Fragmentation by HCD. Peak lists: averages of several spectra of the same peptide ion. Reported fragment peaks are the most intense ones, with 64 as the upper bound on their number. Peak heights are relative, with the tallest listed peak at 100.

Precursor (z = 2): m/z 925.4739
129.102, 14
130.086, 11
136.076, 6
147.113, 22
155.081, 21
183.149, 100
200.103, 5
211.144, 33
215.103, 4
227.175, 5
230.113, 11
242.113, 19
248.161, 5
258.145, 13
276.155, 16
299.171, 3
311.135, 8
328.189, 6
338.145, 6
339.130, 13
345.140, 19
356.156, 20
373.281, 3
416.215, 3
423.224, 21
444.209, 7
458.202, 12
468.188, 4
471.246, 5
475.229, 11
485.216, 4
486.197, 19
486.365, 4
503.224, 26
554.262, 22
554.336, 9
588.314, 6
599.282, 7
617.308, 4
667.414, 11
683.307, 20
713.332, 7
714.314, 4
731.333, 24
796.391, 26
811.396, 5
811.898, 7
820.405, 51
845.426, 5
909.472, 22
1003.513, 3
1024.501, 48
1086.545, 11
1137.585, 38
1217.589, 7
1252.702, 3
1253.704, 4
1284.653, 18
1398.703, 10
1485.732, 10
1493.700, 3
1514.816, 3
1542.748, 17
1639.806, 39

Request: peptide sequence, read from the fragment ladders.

Precursor (2+) at m/z 925.4739: neutral mass 1848.933 Da.

Starting from water plus a proton (19.018), the y series reads from the C-terminus:
y1 147.113: +128.095 = K
y2 276.155: +129.042 = E
y3 423.224: +147.069 = F
y4 554.262: +131.038 = M
y5 683.307: +129.045 = E
y6 796.391: +113.084 = L/I
y7 909.472: +113.081 = L/I
y8 1024.501: +115.029 = D
y9 1137.585: +113.084 = L/I
y10 1284.653: +147.068 = F
y11 1398.703: +114.050 = N
y12 1485.732: +87.029 = S
y13 1542.748: +57.016 = G
y14 1639.806: +97.058 = P
Delta mass, final y ion to intact peptide (MH+): 210.13 = maybe L/I + P; order not shown

Reading, N- to C-terminus: {210.13}PGSNFLDLLEMFEK (unresolved stretches are given as masses). Read L as L or I.

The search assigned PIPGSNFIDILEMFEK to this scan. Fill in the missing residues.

PI accounts for the 210.13 gap (calc. 210.137).
The peptide's calculated mass is 1848.933 Da.

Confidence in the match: 99%
Marked peaks: 183.15 -> a2, 820.41 -> y14^2, 1024.50 -> y8, 1639.81 -> y14, 1137.59 -> y9, 211.14 -> b2, 503.22 -> internal PGSNF, 796.39 -> y6, 554.26 -> y4, 909.47 -> y7, 147.11 -> y1, 155.08 -> internal PG, 423.22 -> y3, 356.16 -> internal PGSN, 683.31 -> y5, 242.11 -> internal PGS, 1284.65 -> y10, 1542.75 -> y13, 276.16 -> y2, 129.10 -> y1-18, 258.15 -> y2-18, 130.09 -> y1-17, 1485.73 -> y12, 1398.70 -> y11, 811.90 -> y14-17^2, 471.25 -> internal DILE, 811.40 -> y14-18^2, 227.18 -> internal IL